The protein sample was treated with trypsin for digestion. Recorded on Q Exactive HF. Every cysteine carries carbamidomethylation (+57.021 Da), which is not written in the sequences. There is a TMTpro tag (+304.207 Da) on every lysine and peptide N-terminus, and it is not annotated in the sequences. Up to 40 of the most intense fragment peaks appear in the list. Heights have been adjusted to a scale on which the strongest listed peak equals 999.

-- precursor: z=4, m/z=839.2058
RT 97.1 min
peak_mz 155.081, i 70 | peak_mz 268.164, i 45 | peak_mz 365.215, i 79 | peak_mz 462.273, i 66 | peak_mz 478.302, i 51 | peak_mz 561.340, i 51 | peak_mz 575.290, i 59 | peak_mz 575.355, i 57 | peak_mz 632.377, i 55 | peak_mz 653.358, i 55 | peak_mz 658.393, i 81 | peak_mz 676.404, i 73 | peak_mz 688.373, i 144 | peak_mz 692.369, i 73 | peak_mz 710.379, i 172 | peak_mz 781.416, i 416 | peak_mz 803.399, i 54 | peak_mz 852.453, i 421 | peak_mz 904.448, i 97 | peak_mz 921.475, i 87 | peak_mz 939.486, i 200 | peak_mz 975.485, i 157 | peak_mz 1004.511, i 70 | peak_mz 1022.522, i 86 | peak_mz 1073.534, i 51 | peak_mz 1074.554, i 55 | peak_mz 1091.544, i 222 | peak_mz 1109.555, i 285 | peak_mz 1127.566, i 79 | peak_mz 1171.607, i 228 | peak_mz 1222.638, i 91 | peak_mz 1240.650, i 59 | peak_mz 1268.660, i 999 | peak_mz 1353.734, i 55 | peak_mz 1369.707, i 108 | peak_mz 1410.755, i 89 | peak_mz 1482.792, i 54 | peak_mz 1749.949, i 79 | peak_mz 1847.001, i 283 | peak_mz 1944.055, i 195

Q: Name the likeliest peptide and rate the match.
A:
1. NFSGAASTSLLGPPPGLLTPPVATDLSQNAR 99%

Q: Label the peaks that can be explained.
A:
155.08: int. GP
268.16: int. LGP
462.27: int. PPPGL
478.30: int. PPGLL
575.29: y(5)
575.36: int. PPPGLL
653.36: b(3)
688.37: y(6)
692.37: b(4)-H2O
710.38: b(4)
781.42: b(5)
803.40: y(7)
852.45: b(6)
904.45: y(8)
921.48: b(7)-H2O
939.49: b(7)
975.49: y(9)
1022.52: b(8)-H2O
1074.55: y(10)
1109.56: b(9)-H2O
1127.57: b(9)
1171.61: y(11)
1222.64: b(10)-H2O
1240.65: b(10)
1268.66: y(12)
1353.73: b(11)
1369.71: y(13)
1410.76: b(12)
1482.79: y(14)
1749.95: y(17)
1847.00: y(18)
1944.06: y(19)